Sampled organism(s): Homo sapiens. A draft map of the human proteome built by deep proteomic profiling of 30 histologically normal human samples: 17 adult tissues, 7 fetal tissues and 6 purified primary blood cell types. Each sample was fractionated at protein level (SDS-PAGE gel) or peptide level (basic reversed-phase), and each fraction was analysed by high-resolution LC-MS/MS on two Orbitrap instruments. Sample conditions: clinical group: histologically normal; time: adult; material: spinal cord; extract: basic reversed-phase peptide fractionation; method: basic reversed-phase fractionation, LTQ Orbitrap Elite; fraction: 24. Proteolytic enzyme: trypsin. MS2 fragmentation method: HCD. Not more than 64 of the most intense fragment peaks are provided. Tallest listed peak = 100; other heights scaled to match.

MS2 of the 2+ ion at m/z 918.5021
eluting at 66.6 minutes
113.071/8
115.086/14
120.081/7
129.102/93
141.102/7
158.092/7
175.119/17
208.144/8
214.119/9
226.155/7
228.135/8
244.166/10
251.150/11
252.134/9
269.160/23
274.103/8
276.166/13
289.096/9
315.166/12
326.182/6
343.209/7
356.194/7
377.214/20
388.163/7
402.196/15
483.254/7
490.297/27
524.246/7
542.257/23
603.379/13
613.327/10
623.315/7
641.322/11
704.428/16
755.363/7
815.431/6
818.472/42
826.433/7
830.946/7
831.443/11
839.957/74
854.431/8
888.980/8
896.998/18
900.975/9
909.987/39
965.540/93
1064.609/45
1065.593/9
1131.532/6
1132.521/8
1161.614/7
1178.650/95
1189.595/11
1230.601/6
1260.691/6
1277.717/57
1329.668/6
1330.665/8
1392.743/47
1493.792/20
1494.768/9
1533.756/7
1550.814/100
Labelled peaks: imm(F) 120.081, y1-NH3 158.092, y1 175.119, internal VN 214.119, b2-NH3 269.160, internal GTD 274.103, y2 276.166, b3-NH3 326.182, b3 343.209, y3 377.214, internal KGTD 402.196, y4 490.297, b5-NH3 542.257, y5 603.379, b6-NH3 641.322, y6 704.428, b7-NH3 755.363, y7 818.472, y15-H2O++ 830.946, b15++ 831.443, y15++ 839.957, b8-NH3 854.431, parent-NH3++ 909.987, y8 965.540, y9 1064.609, y10-NH3 1161.614, y10 1178.650, y11-NH3 1260.691, y11 1277.717, b12-NH3 1329.668, b12-NH3 isotope 1330.665, y12 1392.743, y13 1493.792, y14 1550.814
Ranking: {"R[Deamidated]KGTDVNVFNTILTTR": 0.99}
Elemental formula: C79H134N24O26 | Precursor mass error: -0.3 ppm | Share of listed intensity explained: 72% | Observed mass: 1834.990 Da | Order not shown by the fragments: none